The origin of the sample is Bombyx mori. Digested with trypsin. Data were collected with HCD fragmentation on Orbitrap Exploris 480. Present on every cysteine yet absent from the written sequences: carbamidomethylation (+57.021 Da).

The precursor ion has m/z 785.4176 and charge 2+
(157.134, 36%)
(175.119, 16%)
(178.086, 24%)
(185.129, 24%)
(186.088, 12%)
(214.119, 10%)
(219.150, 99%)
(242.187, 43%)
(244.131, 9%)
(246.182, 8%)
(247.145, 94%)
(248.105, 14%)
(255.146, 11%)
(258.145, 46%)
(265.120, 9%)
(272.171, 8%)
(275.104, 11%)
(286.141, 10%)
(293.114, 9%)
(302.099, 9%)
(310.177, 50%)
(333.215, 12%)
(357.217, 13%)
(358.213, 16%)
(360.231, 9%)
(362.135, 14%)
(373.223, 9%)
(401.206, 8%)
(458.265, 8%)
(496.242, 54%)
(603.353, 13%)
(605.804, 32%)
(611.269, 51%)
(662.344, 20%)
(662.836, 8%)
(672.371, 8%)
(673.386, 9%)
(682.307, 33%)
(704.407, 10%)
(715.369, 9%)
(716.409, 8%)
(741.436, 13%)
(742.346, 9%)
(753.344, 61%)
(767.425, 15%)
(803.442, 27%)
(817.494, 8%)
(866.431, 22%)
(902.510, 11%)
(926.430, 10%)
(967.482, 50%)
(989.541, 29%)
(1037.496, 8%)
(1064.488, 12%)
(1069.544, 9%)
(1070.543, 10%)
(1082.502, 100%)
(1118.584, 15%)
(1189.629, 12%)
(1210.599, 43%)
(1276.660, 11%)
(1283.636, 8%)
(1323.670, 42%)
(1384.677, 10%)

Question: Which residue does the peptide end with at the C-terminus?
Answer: K, that is, lysine.

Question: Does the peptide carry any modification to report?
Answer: Yes. Modification entry: deamidation on N10.

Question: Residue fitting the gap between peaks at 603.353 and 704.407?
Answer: It works out to 101.054, which fits threonine (T) (residue mass 101.048).

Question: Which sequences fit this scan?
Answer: FVLKDTIAAN[Deamidated]GEYK - 0.90

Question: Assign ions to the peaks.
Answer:
  157.134 internal IA-CO
  185.129 internal IA
  219.150 a2
  242.187 internal LK
  244.131 internal KD
  247.145 b2
  265.120 internal EY-CO
  275.104 internal EY-H2O
  293.114 internal EY
  302.099 internal N[Deamidated]GE
  310.177 y2
  357.217 internal LKD
  360.231 b3
  401.206 internal DTIA
  458.265 internal LKDT
  496.242 y4
  603.353 b5
  605.804 y11 2+
  611.269 y5
  662.344 y12 2+
  682.307 y6
  704.407 b6
  753.344 y7
  866.431 y8
  967.482 y9
  1064.488 y10-H2O
  1082.502 y10
  1210.599 y11

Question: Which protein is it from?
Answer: Apolipophorins (A0A8R2AHC4), residues 1424 to 1437; number of other genes with the same peptide: 2.